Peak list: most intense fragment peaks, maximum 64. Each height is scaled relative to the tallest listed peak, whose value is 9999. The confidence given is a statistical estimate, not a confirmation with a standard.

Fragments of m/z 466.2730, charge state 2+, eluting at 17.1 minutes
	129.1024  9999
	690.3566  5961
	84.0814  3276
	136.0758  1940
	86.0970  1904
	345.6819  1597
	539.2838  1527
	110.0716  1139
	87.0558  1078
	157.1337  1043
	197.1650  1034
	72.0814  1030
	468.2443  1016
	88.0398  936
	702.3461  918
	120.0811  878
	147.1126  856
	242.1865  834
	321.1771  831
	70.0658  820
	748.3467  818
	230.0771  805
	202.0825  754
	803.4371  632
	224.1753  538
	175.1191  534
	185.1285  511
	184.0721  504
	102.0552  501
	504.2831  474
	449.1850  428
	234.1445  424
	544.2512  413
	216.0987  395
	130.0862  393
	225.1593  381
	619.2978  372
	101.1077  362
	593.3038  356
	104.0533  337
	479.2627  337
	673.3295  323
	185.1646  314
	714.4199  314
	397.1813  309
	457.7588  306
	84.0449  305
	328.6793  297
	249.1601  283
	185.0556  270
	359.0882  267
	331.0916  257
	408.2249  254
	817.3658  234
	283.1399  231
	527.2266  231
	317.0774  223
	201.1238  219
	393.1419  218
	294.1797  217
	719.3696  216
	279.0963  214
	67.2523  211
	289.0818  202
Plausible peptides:
* KLPNANFK, 99%
Elemental formula: C43H70N12O11
Calculated mass: 930.5287 Da
Precursor mass error: +2.9 ppm
Stretches of unproven order: none
Peak annotations:
* 70.0658 = imm P
* 84.0814 = imm K-NH3
* 86.0970 = imm L/I
* 87.0558 = imm N
* 101.1077 = a1
* 120.0811 = imm F
* 129.1024 = y1-H2O
* 130.0862 = y1-NH3
* 147.1126 = y1
* 224.1753 = b2-H2O
* 225.1593 = b2-NH3
* 242.1865 = b2
* 283.1399 = PNA internal
* 294.1797 = y2
* 345.6819 = y6++
* 397.1813 = PNAN internal
* 408.2249 = y3
* 457.7588 = parent-NH3++
* 479.2627 = y4
* 544.2512 = PNANF internal
* 593.3038 = y5
* 673.3295 = y6-NH3
* 690.3566 = y6
* 803.4371 = y7

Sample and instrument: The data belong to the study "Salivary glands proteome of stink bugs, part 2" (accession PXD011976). The specimen is from Nezara viridula. Sample conditions: material: salivary glands; sex and stage: mature female; extract: soluble protein extract, trypsin digest. Protease: trypsin. Acquired on Q Exactive Plus.